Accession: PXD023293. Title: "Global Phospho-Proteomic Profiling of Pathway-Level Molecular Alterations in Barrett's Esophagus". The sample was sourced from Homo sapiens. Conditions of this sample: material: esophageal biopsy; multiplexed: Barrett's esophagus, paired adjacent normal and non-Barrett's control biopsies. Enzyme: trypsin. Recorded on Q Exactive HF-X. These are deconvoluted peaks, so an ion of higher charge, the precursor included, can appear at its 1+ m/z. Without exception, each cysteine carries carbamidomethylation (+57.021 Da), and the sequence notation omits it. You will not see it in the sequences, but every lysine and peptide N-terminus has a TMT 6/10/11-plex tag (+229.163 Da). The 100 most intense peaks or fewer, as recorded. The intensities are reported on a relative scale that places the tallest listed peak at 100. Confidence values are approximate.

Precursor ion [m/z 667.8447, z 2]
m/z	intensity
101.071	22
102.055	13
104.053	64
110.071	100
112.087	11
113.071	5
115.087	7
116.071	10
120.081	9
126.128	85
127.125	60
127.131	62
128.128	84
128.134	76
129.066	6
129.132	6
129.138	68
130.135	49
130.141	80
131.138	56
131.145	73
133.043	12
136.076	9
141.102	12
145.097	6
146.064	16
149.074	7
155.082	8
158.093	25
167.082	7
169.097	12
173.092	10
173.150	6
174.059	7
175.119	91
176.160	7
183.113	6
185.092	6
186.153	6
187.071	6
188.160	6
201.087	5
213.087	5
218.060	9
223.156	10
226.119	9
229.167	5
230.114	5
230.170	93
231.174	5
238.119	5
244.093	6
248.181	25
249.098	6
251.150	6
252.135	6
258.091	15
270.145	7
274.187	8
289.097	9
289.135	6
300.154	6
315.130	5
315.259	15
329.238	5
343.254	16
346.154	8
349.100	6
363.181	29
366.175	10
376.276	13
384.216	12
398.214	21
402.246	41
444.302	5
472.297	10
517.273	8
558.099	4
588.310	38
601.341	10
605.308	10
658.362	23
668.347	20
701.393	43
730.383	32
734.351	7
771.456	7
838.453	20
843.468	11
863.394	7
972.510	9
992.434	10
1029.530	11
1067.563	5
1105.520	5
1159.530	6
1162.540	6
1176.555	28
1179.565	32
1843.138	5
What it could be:
- LEEELEGMR [firm]
Calculated monoisotopic mass: 1333.6751 Da; Error: -0.2 ppm; Matched intensity: 60%; Backbone bonds with an ion: 8 of 8; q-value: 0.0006; Protein: Desmoplakin (DSP, P15924); Order not shown by the fragments: none
Labelled peaks: immonium E (102.055) | immonium M (104.053) | immonium R-NH3 (112.087) | reporter (126.128) | reporter (127.125) | reporter (127.131) | reporter (128.128) | reporter (128.134) | reporter (129.132) | reporter (129.138) | reporter (130.135) | reporter (130.141) | reporter (131.138) | reporter (131.145) | y1-NH3+ (158.093) | y1+ (175.119) | cleaved tag (230.170) | cleaved tag iso1 (231.174) | y2-NH3+ (289.135) | internal LEG (300.154) | a1+ (315.259) | b1+ (343.254) | y3-NH3+ (346.154) | y3+ (363.181) | a2+ (444.302) | b2+ (472.297) | b3+ (601.341) | y5+ (605.308) | b4+ (730.383) | y6+ (734.351) | b5+ (843.468) | y7+ (863.394) | b6+ (972.510) | y8+ (992.434) | b7+ (1029.530)